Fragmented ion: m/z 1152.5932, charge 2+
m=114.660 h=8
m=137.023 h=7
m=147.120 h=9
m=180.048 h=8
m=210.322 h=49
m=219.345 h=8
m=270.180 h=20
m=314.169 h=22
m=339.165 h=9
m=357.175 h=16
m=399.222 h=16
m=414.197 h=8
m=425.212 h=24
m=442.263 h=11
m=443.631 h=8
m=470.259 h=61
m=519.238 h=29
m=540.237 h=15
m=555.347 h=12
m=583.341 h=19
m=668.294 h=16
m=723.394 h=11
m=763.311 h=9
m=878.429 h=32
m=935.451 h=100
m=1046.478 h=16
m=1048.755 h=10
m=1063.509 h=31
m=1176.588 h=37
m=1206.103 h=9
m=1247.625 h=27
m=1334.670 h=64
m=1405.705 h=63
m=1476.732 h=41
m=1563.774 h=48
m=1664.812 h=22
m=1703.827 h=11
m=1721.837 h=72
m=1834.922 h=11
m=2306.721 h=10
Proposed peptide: GVIEAIGTSAASALQGPIQDSYR [0.99]
Modifications: none; Molecular formula: C99H162N28O35; Monoisotopic mass: 2303.1757 Da; Bond coverage: 17 of 22; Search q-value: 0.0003
Interpreted peaks: b_3 at 270.180, internal IEA at 314.169, internal IQD at 357.175, b_4 at 399.222, y_3 at 425.212, a_5 at 442.263, b_5 at 470.259, y_4 at 540.237, a_6 at 555.347, b_6 at 583.341, y_5 at 668.294, b_8-H2O at 723.394, y_7 at 878.429, y_8 at 935.451, y_9-NH3 at 1046.478, y_9 at 1063.509, y_10 at 1176.588, y_11 at 1247.625, y_12 at 1334.670, y_13 at 1405.705, y_14 at 1476.732, y_15 at 1563.774, y_16 at 1664.812, y_17-H2O at 1703.827, y_17 at 1721.837, y_18 at 1834.922

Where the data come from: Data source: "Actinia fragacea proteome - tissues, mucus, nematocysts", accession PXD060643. Species of origin: Actinia fragacea. The sample: extract: SDT buffer protein extract, trypsin digest. The enzyme used for digestion was trypsin. Which instrument? Q Exactive HF.